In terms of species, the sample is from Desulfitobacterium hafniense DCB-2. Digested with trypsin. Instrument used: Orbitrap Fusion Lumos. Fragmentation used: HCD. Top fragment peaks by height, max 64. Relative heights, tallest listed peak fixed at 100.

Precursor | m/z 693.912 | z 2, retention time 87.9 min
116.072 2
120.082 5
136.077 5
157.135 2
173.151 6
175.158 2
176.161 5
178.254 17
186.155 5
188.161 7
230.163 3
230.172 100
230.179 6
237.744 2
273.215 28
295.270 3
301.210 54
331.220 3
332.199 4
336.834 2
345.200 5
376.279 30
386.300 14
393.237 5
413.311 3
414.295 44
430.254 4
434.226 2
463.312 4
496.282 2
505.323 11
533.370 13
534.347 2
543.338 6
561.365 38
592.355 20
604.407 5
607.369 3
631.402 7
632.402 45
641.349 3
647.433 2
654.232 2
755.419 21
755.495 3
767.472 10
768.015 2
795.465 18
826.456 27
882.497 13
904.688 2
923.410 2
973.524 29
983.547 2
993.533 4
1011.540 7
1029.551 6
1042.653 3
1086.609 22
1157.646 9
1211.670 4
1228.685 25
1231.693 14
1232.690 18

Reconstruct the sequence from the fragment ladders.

Precursor neutral mass is 1385.809 Da (m/z 693.912, charge state 2+).

The y ions, taken from the C-terminus, build up from water plus a proton (19.018):
y1 376.279: +357.261 = K(+229.16)
y2 505.323: +129.044 = E
y3 592.355: +87.032 = S
y4 755.419: +163.064 = Y
y5 826.456: +71.037 = A
y6 973.524: +147.068 = F
y7 1086.609: +113.085 = L/I
Intact peptide (MH+) less the final y ion: 300.21 = A with the terminal +229.16

Reading from the N-terminal end, the b series starts at a proton (1.007):
b1 301.210: +300.203 = A with the terminal +229.16
b2 414.295: +113.085 = L/I
b3 561.365: +147.070 = F
b4 632.402: +71.037 = A
b5 795.465: +163.063 = Y
b6 882.497: +87.032 = S
b7 1011.540: +129.043 = E
Gap between the last b ion and the whole peptide (MH+, less water): 357.27 = K(+229.16)

Record: peptide [+229.1629]-ALFAYSEK[+229.1629], matched; mass 1385.796 Da, calculated. Telling L from I takes more than these masses.

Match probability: 99%
Fragment ions: 376.28 is y1, 505.32 is y2, 592.36 is y3, 755.42 is y4, 826.46 is y5, 973.52 is y6, 1086.61 is y7, 301.21 is b1, 414.30 is b2, 561.37 is b3, 632.40 is b4, 795.47 is b5, 882.50 is b6, 1011.54 is b7, 993.53 is b7-H2O, 273.22 is a1, 386.30 is a2, 533.37 is a3, 604.41 is a4, 767.47 is a5, 983.55 is a7, 332.20 is internal LFA, 120.08 is Imm-F, 136.08 is Imm-Y, 230.17 is tag ion